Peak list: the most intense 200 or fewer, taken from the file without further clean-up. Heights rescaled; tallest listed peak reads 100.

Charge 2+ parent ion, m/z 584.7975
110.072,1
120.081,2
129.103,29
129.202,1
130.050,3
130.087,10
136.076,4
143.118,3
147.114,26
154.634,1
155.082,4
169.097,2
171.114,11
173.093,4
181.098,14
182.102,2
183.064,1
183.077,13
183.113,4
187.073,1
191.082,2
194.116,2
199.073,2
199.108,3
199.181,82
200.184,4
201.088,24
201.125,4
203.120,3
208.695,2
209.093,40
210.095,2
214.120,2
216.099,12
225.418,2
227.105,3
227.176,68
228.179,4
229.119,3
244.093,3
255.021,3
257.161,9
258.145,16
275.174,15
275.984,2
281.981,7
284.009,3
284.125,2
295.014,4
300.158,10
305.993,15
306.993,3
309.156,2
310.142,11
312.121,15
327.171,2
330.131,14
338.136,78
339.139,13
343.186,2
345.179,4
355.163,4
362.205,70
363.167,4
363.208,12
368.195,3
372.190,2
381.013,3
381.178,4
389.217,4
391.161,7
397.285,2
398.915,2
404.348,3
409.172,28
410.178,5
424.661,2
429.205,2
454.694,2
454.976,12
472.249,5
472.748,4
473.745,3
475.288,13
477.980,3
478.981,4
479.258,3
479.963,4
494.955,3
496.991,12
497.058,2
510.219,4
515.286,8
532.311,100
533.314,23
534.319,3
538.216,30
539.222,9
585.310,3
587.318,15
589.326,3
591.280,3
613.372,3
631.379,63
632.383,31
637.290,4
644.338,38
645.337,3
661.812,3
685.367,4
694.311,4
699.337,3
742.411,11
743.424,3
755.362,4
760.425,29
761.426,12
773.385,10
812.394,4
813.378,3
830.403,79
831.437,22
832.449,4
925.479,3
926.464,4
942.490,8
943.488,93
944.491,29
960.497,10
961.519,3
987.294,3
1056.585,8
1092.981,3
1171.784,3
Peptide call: [Gln->pyro-Glu]-QPEAEVGISQK, 99%
Modifications: cyclisation to pyroglutamate on the N-terminus
Formula: C50H81N13O19
Calculated monoisotopic mass: 1167.5772 Da
Error: +2.8 ppm
Share of listed intensity explained: 65%
Cleavages seen: 9 of 10
Source protein: Ankyrin repeat and MYND domain-containing protein 2 (ANKMY2, Q8IV38)
Protein positions: 395-405
Species: Homo sapiens
Order taken from the database: Q1-P2
Annotated peaks:
129.10 y1-18
130.09 y1-17
143.12 int. GI-28
147.11 y1
171.11 int. GI
173.09 int. EA-28
181.10 a2
182.10 a2 M+1
183.08 int. EA-18
183.11 int. IS-18
191.08 b2-18
199.11 int. PE-28
201.09 int. EA
201.13 int. IS
209.09 b2
210.10 b2 M+1
216.10 int. SQ
227.11 int. PE
229.12 int. EV
257.16 y2-18
258.15 y2-17
275.17 y2
300.16 int. AEV
310.14 a3
312.12 int. EAE-18
330.13 int. EAE
338.14 b3
339.14 b3 M+1
345.18 y3-17
362.21 y3
363.21 y3 M+1
381.18 a4
391.16 b4-18
409.17 b4
410.18 b4 M+1
472.25 y9-17^2+
472.75 y9-17^2+ M+1
475.29 y4
510.22 a5
515.29 y5-17
532.31 y5
533.31 y5 M+1
534.32 y5 M+2
538.22 b5
539.22 b5 M+1
613.37 y6-18
631.38 y6
632.38 y6 M+1
637.29 b6
694.31 b7
742.41 y7-18
760.43 y7
761.43 y7 M+1
942.49 y9-18
943.49 y9-17
944.49 y9-17 M+1
960.50 y9

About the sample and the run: Sample origin: Homo sapiens. Frag. method: HCD.